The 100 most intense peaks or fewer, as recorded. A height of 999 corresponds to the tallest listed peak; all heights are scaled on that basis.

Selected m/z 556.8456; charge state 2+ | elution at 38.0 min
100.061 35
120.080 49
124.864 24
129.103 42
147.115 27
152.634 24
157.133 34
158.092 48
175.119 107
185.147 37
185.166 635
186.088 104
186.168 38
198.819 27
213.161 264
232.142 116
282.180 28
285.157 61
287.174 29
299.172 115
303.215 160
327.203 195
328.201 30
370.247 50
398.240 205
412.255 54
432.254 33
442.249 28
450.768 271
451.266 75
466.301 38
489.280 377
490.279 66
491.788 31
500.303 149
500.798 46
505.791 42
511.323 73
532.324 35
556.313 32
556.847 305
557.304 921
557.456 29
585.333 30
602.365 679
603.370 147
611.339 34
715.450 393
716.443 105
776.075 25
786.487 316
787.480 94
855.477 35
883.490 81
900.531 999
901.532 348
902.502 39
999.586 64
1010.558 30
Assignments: 175.119 y1; 303.215 y2; 432.254 y3; 489.280 y4; 602.365 y5; 715.450 y6; 786.487 y7; 900.531 y8; 450.768 y8^2+; 500.303 y9^2+; 213.161 b2; 327.203 b3; 398.240 b4; 511.323 b5; 158.092 y1-17; 585.333 y5-17; 442.249 y8-17^2+; 491.788 y9-17^2+; 185.166 a2; 370.247 a4; 556.847 parent^2+; 186.088 internal NA; 285.157 internal VNA; 299.172 internal NAI; 412.255 internal NAII; 186.168 a2 M+1; 451.266 y8^2+ M+1; 490.279 y4 M+1; 603.370 y5 M+1; 901.532 y8 M+1
Best match: LVNAIIGEKR 0.99
Modified residues: none
Formula: C49H89N15O14
Mass error: +4.8 ppm
Share of listed intensity explained: 75%
Backbone bonds with an ion: 9 of 9
From protein: sulfate adenylyltransferase (SAMN02745219_03055, A0A1M6L4S9)
Location: 227-236
Measured neutral mass: 1111.677 Da
Residues whose order the peaks leave open: none

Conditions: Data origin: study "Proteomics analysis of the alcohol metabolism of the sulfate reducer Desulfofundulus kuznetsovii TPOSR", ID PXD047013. The sample was taken from Desulfofundulus sp. TPOSR. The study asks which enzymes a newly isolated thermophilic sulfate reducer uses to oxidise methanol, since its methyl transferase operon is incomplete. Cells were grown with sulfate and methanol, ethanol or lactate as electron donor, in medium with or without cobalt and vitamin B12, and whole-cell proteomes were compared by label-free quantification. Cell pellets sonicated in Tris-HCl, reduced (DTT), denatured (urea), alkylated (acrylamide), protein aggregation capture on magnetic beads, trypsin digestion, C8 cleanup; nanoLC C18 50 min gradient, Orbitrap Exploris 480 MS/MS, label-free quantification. Sample details: strain: TPOSR (DSM 110707); genome: GCF_011393055.1; material: cells; treatment: lactate (20 mM) as electron donor; time: mid-exponential phase. The sample was digested using trypsin. The fragmentation method was HCD, and the measurements were made on Orbitrap Exploris 480.